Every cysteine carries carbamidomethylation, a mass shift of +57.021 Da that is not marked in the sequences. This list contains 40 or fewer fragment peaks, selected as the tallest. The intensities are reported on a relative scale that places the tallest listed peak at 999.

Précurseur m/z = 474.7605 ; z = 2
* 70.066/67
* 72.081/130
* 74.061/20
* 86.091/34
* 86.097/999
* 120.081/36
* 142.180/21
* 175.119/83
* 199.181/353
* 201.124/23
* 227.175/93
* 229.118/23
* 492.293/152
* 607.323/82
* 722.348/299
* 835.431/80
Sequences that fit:
- LLDDGFIR (confidence 99%)
PTMs: none | Monoisotopic mass: 947.5076 Da | Share of listed intensity explained: 89% | Bond coverage: 5 of 7 | Measured neutral mass: 947.506 Da
Matched peaks: [(86.097, "Imm-L/I"), (120.081, "Imm-F"), (175.119, "y1+"), (199.181, "a2+"), (201.124, "internal LD-CO"), (227.175, "b2+"), (229.118, "internal LD"), (492.293, "y4+"), (607.323, "y5+"), (722.348, "y6+"), (835.431, "y7+")]

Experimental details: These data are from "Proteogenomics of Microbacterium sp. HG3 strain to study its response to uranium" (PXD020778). The sample analysed here came from Microbacterium sp. The sample: strain: HG3. Protein digestion was performed with trypsin. The mass spectrometer used for acquisition was Q Exactive HF.